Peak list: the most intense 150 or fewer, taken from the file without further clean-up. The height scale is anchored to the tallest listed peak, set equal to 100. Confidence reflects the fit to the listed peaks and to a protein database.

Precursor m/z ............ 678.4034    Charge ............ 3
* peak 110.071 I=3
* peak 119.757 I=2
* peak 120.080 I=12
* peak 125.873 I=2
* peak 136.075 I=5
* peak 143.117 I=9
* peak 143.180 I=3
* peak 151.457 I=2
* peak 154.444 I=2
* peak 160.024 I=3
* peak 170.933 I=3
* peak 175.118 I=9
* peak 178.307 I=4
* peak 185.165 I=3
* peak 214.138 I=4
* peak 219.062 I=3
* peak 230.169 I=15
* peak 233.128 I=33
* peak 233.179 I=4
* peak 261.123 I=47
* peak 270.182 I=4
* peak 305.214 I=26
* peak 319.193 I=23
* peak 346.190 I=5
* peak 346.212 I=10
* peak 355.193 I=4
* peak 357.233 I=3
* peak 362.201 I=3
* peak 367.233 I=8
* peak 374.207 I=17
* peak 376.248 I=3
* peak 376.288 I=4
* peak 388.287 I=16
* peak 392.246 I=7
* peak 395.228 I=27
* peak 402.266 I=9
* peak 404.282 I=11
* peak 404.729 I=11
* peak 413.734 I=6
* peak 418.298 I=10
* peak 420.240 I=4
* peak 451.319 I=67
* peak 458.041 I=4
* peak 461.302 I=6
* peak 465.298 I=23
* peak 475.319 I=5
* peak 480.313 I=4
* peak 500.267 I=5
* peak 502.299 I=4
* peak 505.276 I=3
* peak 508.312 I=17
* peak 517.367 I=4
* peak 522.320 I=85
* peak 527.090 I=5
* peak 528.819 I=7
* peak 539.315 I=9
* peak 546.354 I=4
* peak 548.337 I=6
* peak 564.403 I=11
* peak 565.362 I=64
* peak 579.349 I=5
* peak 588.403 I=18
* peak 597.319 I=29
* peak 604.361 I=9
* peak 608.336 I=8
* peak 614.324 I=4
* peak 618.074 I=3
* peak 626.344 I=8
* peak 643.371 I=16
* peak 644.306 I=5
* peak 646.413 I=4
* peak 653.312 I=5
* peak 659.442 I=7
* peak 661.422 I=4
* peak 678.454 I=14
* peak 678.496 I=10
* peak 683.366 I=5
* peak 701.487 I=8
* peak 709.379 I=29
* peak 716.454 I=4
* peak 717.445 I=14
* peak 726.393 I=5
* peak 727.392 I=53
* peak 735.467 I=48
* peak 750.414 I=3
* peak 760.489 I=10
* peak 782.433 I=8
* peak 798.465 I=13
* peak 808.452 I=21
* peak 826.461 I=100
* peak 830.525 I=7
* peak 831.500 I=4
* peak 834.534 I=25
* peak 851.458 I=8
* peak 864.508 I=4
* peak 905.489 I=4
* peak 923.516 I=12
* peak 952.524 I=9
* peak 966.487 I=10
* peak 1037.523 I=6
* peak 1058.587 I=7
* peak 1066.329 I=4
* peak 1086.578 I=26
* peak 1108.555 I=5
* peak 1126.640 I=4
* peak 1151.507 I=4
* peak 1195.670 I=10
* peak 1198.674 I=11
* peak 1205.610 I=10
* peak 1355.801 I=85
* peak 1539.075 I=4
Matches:
1. [+304.2071]-SFSTVPYIVGINK[+304.2071] | 0.99
Mods: a TMTpro tag on the N-terminus and a TMTpro tag on K13; Theoretical neutral mass: 2032.1854 Da; Share of listed intensity explained: 40%; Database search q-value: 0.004; Taxon: Mus musculus
Ions assigned:
120.080  Imm-F
136.075  Imm-Y
270.182  internal-IVG
305.214  cleaved tag
374.207  internal-PYI
392.246  b1+
451.319  y1+
539.315  b2+
548.337  y2-NH3+
565.362  y2+
608.336  b3-H2O+
626.344  b3+
661.422  y3-NH3+
709.379  b4-H2O+
727.392  b4+
735.467  y4+
798.465  a5+
808.452  b5-H2O+
826.461  b5+
834.534  y5+
923.516  b6+
1058.587  a7+
1086.578  b7+

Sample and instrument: This one is from Mus musculus. Experimental condition: strain: C57BL/6J; genotype: wild type; mixed in run: ages 6, 15, 24 and 30 months. Cleaved with trypsin. For these measurements the instrument was Orbitrap Fusion Lumos.